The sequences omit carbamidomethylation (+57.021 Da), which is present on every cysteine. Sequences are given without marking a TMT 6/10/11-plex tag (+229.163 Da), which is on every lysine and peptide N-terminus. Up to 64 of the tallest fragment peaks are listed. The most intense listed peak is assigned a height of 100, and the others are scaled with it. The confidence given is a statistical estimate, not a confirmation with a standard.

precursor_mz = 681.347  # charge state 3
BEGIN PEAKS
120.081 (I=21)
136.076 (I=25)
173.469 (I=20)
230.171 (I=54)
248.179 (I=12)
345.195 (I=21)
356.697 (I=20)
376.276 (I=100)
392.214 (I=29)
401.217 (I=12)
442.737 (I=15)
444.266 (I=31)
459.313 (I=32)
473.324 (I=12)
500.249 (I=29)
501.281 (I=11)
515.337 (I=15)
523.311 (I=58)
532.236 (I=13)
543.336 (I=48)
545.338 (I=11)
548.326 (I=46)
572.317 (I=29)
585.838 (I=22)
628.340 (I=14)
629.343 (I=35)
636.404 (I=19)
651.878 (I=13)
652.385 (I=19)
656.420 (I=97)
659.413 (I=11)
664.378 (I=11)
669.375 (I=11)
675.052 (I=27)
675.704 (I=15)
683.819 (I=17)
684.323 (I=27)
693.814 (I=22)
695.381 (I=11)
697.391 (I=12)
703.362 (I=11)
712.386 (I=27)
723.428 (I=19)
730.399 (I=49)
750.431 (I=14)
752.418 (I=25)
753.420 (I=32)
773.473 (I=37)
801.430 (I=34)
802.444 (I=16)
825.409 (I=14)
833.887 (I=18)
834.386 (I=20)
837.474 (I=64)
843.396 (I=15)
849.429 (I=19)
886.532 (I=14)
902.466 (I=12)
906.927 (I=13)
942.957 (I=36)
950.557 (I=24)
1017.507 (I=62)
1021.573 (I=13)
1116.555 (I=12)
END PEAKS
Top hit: DVVLPPECEGFGDK with a sodium ion in place of a proton (+21.982 Da); the site is not settled, probability 0.90
Protein: SRCR domain-containing protein (CHLRE_02g099350v5, A0A2K3E279)
Species: Chlamydomonas reinhardtii
Observed mass: 2041.019 Da
Fragment ions:
m/z 120.081: immonium F
m/z 230.171: cleaved tag
m/z 345.195: b1
m/z 376.276: y1
m/z 444.266: b2
m/z 515.337: a3
m/z 532.236: y7++
m/z 543.336: b3
m/z 548.326: y3
m/z 656.420: b4
m/z 693.814: y10++
m/z 752.418: y5
m/z 849.429: y13++

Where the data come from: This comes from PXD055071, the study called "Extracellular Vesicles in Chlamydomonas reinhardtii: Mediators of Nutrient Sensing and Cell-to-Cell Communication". Sample organism: Chlamydomonas reinhardtii. Sample conditions: material: extracellular vesicles from culture medium. enzyme=trypsin. Acquired on Orbitrap Fusion with HCD.